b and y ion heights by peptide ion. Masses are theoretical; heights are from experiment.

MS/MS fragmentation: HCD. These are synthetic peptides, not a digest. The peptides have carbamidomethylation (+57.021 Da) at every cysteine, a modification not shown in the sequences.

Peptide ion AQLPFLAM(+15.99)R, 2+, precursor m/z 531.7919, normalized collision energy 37
{175.119, 7} y1
{200.103, 100} b2
{313.187, 6} b3
{375.702, 16} y6^2
{393.191, 6} y3
{506.276, 12} y4
{653.344, 12} y5
{750.397, 35} y6
{863.481, 6} y7

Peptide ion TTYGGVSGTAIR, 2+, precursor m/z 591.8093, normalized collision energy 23
{203.103, 53} b2
{288.203, 3} y2
{359.240, 4} y3
{366.166, 6} b3
{380.719, 1} y8^2
{423.187, 10} b4
{460.288, 4} y4
{480.209, 4} b5
{490.762, 100} y10^2
{517.309, 29} y5
{541.285, 11} y11^2
{579.277, 13} b6
{604.341, 94} y6
{666.309, 4} b7
{703.410, 17} y7
{760.431, 36} y8
{817.453, 90} y9
{980.516, 88} y10
{1008.500, 1} b11
{1081.564, 1} y11

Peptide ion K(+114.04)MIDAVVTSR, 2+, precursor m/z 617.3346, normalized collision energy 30
{175.119, 3} y1
{262.151, 4} y2
{363.199, 14} y3
{374.186, 20} b2
{462.267, 19} y4
{487.270, 24} b3
{561.336, 13} y5
{602.297, 4} b4
{632.373, 26} y6
{673.334, 4} b5
{747.400, 57} y7
{772.402, 6} b6
{860.484, 100} y8
{871.471, 3} b7
{972.518, 2} b8
{991.524, 31} y9

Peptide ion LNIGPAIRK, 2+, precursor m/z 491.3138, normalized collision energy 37
{147.113, 2} y1
{228.134, 99} b2
{292.698, 15} y5^2
{303.214, 4} y2
{321.208, 10} y6^2
{341.218, 2} b3
{377.750, 3} y7^2
{416.298, 4} y3
{434.772, 1} y8^2
{487.335, 7} y4
{584.388, 46} y5
{641.409, 100} y6
{754.493, 34} y7
{868.536, 11} y8

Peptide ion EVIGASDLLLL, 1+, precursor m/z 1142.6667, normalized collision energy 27
{229.118, 8} b2
{342.202, 11} b3
{470.261, 8} b5
{557.293, 33} b6
{672.320, 43} b7
{785.404, 100} b8
{898.488, 91} b9
{1011.572, 42} b10

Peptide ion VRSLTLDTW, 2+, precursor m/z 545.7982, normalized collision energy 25
{205.097, 69} y1
{256.177, 3} b2
{306.145, 39} y2
{393.229, 5} b7^2
{421.172, 4} y3
{443.753, 16} b8^2
{456.293, 8} b4
{534.256, 2} y4
{557.341, 16} b5
{635.304, 2} y5
{670.425, 30} b6
{785.452, 74} b7
{886.499, 100} b8